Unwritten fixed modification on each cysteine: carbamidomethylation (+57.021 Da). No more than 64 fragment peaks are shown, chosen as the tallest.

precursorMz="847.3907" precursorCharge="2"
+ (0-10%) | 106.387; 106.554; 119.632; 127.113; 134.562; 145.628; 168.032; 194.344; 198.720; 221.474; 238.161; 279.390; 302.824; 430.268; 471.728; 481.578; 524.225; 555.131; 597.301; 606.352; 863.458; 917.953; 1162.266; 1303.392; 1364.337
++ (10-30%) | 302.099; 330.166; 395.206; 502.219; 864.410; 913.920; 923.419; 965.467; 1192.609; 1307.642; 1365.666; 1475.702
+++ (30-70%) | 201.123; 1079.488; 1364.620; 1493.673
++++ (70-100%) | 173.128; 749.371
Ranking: {"TVEGDINTDPWAGYR": "secure"}
Modified residues: none | Elemental formula: C74H108N20O26 | Calculated mass: 1692.7744 Da | Precursor mass error: -4.4 ppm | From protein: Methionine aminopeptidase 1 (METAP1, P53582) | Residues: 68-82 | Protein's organism: Homo sapiens
Peak annotations: y3 +GYR (395.21), y6 +PWA (749.37), y7 +D (864.41), y8 +T (965.47), y9 +N (1079.49), y12 +GDI (1364.62), y13 +E (1493.67), b2 +TV (201.12), b3 +E (330.17), b5 +GD (502.22), a2 (173.13), internal EGD (302.10)

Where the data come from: This sample is of Homo sapiens origin. The experiment used HCD for fragmentation.